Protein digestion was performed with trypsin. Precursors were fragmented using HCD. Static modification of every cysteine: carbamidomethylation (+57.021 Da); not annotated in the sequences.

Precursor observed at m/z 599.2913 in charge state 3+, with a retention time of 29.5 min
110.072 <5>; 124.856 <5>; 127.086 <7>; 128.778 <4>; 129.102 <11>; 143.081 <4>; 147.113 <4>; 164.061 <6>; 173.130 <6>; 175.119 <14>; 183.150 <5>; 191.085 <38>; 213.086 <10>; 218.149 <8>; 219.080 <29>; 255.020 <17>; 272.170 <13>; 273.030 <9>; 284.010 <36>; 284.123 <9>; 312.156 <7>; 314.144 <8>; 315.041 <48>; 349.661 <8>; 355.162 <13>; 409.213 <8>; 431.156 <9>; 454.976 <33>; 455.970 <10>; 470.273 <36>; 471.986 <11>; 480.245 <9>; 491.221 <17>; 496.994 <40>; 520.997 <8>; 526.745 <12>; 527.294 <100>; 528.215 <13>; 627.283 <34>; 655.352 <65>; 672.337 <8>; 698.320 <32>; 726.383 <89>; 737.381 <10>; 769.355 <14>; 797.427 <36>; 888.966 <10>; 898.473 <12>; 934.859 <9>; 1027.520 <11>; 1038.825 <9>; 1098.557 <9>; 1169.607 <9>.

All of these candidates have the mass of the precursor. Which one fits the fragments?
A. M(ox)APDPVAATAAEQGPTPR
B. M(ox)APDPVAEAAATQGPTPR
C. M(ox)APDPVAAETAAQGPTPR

C: M(ox)APDPVAAETAAQGPTPR.

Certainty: 99%
Peak identities:
175.12,y(1) +R
272.17,y(2) +P
470.27,y(4) +PT
527.29,y(5) +G
655.35,y(6) +Q
726.38,y(7) +A
797.43,y(8) +A
898.47,y(9) +T
1027.52,y(10) +E
1098.56,y(11) +A
219.08,b(2) +M(ox)A
431.16,b(4) +PD
528.22,b(5) +P
627.28,b(6) +V
698.32,b(7) +A
769.36,b(8) +A
191.09,a(2)
143.08,internal AA
213.09,internal PD
284.12,internal APD
312.16,internal DPV
480.25,internal PDPVA